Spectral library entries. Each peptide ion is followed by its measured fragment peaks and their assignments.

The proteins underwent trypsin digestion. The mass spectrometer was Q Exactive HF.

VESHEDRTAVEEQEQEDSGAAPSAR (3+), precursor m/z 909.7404
m/z 129.10 intensidad 16.2
m/z 136.06 intensidad 17.5
m/z 151.79 intensidad 9.2
m/z 152.06 intensidad 25.9
m/z 163.43 intensidad 10.3
m/z 170.32 intensidad 9.6
m/z 175.12 intensidad 29.0 (y1)
m/z 201.12 intensidad 26.5 (a2)
m/z 218.56 intensidad 18.6
m/z 218.58 intensidad 14.4
m/z 225.10 intensidad 14.8 (internal-SH)
m/z 229.12 intensidad 25.2 (b2)
m/z 240.10 intensidad 21.1 (internal-EQ-H2O)
m/z 241.08 intensidad 22.6
m/z 258.11 intensidad 28.6 (internal-EQ)
m/z 271.10 intensidad 10.3
m/z 369.14 intensidad 15.6
m/z 413.22 intensidad 28.1 (y4-NH3)
m/z 430.24 intensidad 100.0 (y4)
m/z 501.28 intensidad 37.0 (y5)
m/z 513.24 intensidad 12.2 (b9^2+)
m/z 629.33 intensidad 51.4 (y7)
m/z 716.37 intensidad 79.6 (y8)
m/z 831.41 intensidad 53.1 (y9)
m/z 943.43 intensidad 13.5
m/z 960.43 intensidad 47.3 (y10)
m/z 1025.46 intensidad 17.4 (b9)
m/z 1071.47 intensidad 16.9 (y11-NH3)
m/z 1082.53 intensidad 10.5
m/z 1088.49 intensidad 27.2 (y11)
m/z 1124.52 intensidad 14.6 (b10)
m/z 1154.49 intensidad 13.6
m/z 1200.51 intensidad 12.8 (y12-NH3)
m/z 1217.55 intensidad 16.6 (y12)
m/z 1383.62 intensidad 12.8
Confidence in the match: almost certain